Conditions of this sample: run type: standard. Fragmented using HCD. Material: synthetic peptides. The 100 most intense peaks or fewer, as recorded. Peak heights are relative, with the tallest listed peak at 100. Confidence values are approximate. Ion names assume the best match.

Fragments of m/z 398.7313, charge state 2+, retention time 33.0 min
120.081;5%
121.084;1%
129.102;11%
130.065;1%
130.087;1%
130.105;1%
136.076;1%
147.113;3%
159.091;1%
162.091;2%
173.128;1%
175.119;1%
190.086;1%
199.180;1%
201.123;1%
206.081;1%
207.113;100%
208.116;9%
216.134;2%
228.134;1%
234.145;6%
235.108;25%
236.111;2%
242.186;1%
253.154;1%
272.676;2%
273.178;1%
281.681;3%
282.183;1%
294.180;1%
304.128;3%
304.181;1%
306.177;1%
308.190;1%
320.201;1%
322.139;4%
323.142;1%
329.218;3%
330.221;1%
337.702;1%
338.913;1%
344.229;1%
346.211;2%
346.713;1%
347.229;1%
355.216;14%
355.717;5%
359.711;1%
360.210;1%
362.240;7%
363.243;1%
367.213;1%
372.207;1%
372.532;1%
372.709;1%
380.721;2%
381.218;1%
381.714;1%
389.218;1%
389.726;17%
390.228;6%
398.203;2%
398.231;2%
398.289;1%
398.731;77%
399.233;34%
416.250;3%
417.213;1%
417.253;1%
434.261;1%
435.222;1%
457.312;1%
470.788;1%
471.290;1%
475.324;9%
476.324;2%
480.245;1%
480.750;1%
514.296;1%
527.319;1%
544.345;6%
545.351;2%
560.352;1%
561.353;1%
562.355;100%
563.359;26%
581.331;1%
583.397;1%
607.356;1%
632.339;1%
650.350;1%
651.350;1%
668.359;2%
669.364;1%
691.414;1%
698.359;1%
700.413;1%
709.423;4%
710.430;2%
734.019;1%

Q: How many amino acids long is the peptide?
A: It contains 7 residues.

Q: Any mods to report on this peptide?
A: Modifications to report: none.

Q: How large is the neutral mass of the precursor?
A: Mass (neutral) 795.448 Da, computed as (m/z − 1.00728) × 2.

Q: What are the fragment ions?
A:
147.113	y1 +K
234.145	y2 +S
362.240	y3 +K
475.324	y4 +L
562.355	y5 +S
281.681	y5++
709.423	y6 +F
355.216	y6++
235.108	b2 +SF
322.139	b3 +S
435.222	b4 +L
650.350	b6 +KS
129.102	y1-H2O
130.087	y1-NH3
216.134	y2-H2O
344.229	y3-H2O
457.312	y4-H2O
544.345	y5-H2O
272.676	y5-H2O++
691.414	y6-H2O
346.211	y6-H2O++
304.128	b3-H2O
417.213	b4-H2O
632.339	b6-H2O
207.113	a2
389.726	p-H2O++
398.731	p++
173.128	int. SL-CO
201.123	int. SL
242.186	int. LK
329.218	int. SLK
416.250	int. SLKS
120.081	imm. F
121.084	imm. F isotope
130.105	y1-H2O isotope
208.116	a2 isotope
236.111	b2 isotope
273.178	y5-H2O++ isotope
282.183	y5++ isotope
323.142	b3 isotope
330.221	int. SLK isotope
346.713	y6-H2O++ isotope
355.717	y6++ isotope
363.243	y3 isotope
390.228	p-H2O++ isotope
399.233	p++ isotope
417.253	int. SLKS isotope
476.324	y4 isotope
545.351	y5-H2O isotope
563.359	y5 isotope
651.350	b6 isotope
710.430	y6 isotope

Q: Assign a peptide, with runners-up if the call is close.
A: SFSLKSK
Confidence: confident